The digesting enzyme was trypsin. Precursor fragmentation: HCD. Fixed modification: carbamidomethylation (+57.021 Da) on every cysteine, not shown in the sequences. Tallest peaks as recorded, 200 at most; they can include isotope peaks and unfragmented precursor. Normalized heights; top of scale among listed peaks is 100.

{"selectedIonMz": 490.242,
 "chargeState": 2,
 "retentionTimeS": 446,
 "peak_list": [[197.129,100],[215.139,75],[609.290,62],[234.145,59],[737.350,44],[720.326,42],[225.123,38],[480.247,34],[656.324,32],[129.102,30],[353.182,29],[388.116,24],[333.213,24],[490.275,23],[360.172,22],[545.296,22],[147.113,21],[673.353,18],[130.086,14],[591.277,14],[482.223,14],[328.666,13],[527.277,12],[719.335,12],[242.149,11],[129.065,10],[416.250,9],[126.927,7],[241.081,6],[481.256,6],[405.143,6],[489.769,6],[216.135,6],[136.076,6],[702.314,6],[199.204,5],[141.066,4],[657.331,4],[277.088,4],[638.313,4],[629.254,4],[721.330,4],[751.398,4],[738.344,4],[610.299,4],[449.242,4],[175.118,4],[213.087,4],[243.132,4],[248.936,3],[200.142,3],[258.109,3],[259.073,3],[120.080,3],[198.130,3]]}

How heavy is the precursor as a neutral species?
978.469 Da [(m/z − 1.00728) × 2].

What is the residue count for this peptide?
It contains 8 residues.

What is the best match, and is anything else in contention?
ELQEM[+15.9949]VSK
Assignment confidence: almost certain, 99%

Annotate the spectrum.
y_1-H2O	129.102
y_1-NH3	130.086
y_1	147.113
a_2	215.139
y_2-H2O	216.135
b_2-H2O	225.123
y_2	234.145
int(LQ)	242.149
b_2	243.132
int(QE)	258.109
y_3	333.213
b_3-H2O	353.182
y_6-H2O^2+	360.172
int(QEM[+15.9949])	405.143
y_4-CH4SO	416.250
y_4	480.247
b_4-H2O	482.223
y_5-CH4SO	545.296
y_5-H2O	591.277
y_5	609.290
y_5 iso1	610.299
b_5-H2O	629.254
y_6-CH4SO	673.353
y_6-H2O	719.335
y_6-NH3	720.326
y_6-NH3 iso1	721.330
y_6	737.350

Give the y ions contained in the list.
y1, y2, y3, y4, y5 and y6.

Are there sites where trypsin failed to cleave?
No site was missed.

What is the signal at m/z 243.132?
Peak at m/z 243.132, assigned b_2: the first 2 residues (EL), charge 1+.

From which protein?
Adenylate kinase (ak2, A0A2B4RS52), residues 24 to 31.